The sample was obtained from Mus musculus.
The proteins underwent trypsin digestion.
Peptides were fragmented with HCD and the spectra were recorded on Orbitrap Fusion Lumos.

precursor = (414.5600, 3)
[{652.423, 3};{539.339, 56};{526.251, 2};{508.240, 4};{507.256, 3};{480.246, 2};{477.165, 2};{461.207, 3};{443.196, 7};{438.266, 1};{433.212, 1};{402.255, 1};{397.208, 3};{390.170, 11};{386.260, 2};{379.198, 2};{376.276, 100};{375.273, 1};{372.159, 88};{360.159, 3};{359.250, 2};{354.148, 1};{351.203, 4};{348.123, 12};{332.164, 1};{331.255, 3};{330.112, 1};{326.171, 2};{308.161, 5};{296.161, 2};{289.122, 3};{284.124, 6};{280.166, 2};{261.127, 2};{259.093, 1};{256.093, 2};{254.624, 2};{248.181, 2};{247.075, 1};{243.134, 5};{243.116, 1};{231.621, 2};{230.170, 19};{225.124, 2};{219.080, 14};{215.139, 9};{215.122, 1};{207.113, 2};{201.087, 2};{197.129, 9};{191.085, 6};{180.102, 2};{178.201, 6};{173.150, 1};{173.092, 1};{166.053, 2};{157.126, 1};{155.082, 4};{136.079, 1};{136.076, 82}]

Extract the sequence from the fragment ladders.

Precursor m/z 414.5600, charge 3+, neutral mass 1240.658 Da.

y ions read from the C-terminal end; the starting point is water plus a proton (19.018):
y1 376.276: +357.258 = K(+229.16)
y2 539.339: +163.063 = Y
y3 652.423: +113.084 = L/I
Spacing between the final y ion and MH+: 589.24 = an unresolved gap

b ladder, starting at 1.007 for a proton, read from the N-terminus:
b2 243.134: +242.127 = a gap, perhaps E + L/I
b3 390.170: +147.036 = M(+15.99)
b4 461.207: +71.037 = A

From b 461.207, y 652.423 and the neutral mass: 129.04 = E

Together the steps give {242.127}M[Oxidation]AELYK[TMT6plex], with each open stretch written as its mass. Read L as L or I.

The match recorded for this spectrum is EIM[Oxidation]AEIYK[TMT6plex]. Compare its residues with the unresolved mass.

242.127 Da is EI, whose residues add up to 242.127.
The peptide's calculated mass is 1240.658 Da.

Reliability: very high, 99%
Annotated peaks:
136.076  immonium Y
173.092  internal AE-CO
191.085  internal M[Oxidation]A-CO
201.087  internal AE
215.139  a2+
219.080  internal M[Oxidation]A
225.124  b2-H2O+
230.170  cleaved tag
243.134  b2+
261.127  internal IM[Oxidation]
326.171  b3-CH4SO+
330.112  internal M[Oxidation]AE-H2O
332.164  internal IM[Oxidation]A
348.123  internal M[Oxidation]AE
359.250  y1-NH3+
372.159  b3-H2O+
376.276  y1+
390.170  b3+
397.208  b4-CH4SO+
433.212  a4+
443.196  b4-H2O+
461.207  b4+
526.251  b5-CH4SO+
539.339  y2+
652.423  y3+